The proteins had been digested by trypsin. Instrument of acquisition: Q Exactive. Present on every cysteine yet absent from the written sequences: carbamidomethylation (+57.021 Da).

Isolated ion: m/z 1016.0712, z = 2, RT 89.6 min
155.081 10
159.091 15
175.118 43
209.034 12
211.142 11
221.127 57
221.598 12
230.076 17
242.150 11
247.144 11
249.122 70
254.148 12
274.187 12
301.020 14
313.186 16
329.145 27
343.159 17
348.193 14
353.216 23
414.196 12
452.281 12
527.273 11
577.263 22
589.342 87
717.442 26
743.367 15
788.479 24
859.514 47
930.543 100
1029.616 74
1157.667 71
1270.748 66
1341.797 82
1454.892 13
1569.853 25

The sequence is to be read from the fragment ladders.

With m/z 1016.0712 and charge 2+, the precursor has a neutral mass of 2030.128 Da.

y ladder from the C-terminus, baseline water + proton = 19.018:
y1 175.118: +156.100 = R
y2 274.187: +99.069 = V
y(n) 589.342: +315.155 = residues left unassigned
y(n) 717.442: +128.100 = K
y(n) 788.479: +71.037 = A
y(n) 859.514: +71.035 = A
y(n) 930.543: +71.029 = A
y(n) 1029.616: +99.073 = V
y(n) 1157.667: +128.051 = Q
y(n) 1270.748: +113.081 = L/I
y(n) 1341.797: +71.049 = A
y(n) 1454.892: +113.095 = L/I
From the last y ion to the intact peptide (MH+): 576.24 = residues left unassigned

In the b series, reading runs from the N-terminus and begins at a proton (1.007):
b2 249.122: +248.115 = a gap that could be F + T
b3 348.193: +99.071 = V
b5 577.263: +229.070 = a gap that could be D + N

Result: (248.115 Da)V(229.070 Da)LALQVAAAK(315.155 Da)VR, incomplete where a mass is shown. Read L as L or I.

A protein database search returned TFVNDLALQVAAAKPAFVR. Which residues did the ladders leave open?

248.115 = TF (calculated 248.116)
229.070 = ND (calculated 229.070)
315.155 = PAF (calculated 315.158)
Whole peptide: calculated 2030.131 Da, measured 2030.128.

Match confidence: 0.99
Peak annotations:
| m/z | ion |
|---|---|
| 175.118 | y1 |
| 221.127 | a2 |
| 230.076 | int ND |
| 242.150 | int LQ |
| 247.144 | int FV |
| 249.122 | b2 |
| 274.187 | y2 |
| 313.186 | int ALQ |
| 329.145 | int VND |
| 343.159 | int NDL |
| 348.193 | b3 |
| 414.196 | int NDLA |
| 577.263 | b5 |
| 589.342 | y5 |
| 717.442 | y6 |
| 743.367 | b7-18 |
| 788.479 | y7 |
| 859.514 | y8 |
| 930.543 | y9 |
| 1029.616 | y10 |
| 1157.667 | y11 |
| 1270.748 | y12 |
| 1341.797 | y13 |
| 1454.892 | y14 |